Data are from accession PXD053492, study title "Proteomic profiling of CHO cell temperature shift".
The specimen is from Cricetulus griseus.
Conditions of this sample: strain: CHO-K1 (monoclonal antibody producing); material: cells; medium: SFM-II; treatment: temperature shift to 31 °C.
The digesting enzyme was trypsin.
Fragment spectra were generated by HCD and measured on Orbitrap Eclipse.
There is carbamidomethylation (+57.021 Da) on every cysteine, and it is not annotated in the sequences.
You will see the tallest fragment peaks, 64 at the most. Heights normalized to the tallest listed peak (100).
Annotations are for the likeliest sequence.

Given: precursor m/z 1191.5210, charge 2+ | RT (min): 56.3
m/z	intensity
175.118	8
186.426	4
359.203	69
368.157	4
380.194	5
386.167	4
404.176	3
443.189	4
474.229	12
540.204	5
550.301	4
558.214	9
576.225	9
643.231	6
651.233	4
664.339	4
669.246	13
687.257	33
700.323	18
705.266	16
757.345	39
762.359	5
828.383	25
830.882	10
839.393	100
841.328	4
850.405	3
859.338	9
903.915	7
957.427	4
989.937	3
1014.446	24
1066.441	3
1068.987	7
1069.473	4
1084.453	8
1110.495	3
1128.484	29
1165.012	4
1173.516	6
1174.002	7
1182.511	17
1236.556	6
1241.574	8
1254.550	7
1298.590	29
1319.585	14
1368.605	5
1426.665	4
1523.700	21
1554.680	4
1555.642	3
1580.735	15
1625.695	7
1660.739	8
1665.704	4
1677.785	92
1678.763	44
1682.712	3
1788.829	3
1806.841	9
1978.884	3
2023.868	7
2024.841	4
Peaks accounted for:
175.118  y1+
359.203  y3+
380.194  int(PGPQ)
386.167  b5-H2O+
404.176  b5+
443.189  b6-H2O+
474.229  y4+
550.301  int(PGPQGL)
558.214  b7-H2O+
576.225  b7+
687.257  b8-H2O+
700.323  y6+
705.266  b8+
757.345  y7+
762.359  y15++
828.383  y8+
830.882  y17-NH3++
839.393  y17++
841.328  b10-H2O+
859.338  b10+
903.915  y18++
957.427  y9+
989.937  y20++
1014.446  y10+
1066.441  b12-H2O+
1068.987  y22++
1084.453  b12+
1110.495  y11-H2O+
1128.484  y11+
1182.511  precursor-H2O++
1236.556  b14-H2O+
1241.574  y12+
1254.550  b14+
1298.590  y13+
1368.605  b15+
1426.665  y14+
1523.700  y15+
1554.680  b17+
1580.735  y16+
1625.695  b18+
1660.739  y17-NH3+
1665.704  b19-NH3+
1677.785  y17+
1682.712  b19+
1788.829  y18-H2O+
1806.841  y18+
1978.884  y20+
2023.868  b22+
Match: SGTGTGDEPGPQGLNGEAGPEDPSR
Est. probability: 99%
Alternatives: nothing close
PTMs: none | Formula: C95H148N30O42 | Monoisotopic mass: 2381.0367 Da | Precursor error: -3.9 ppm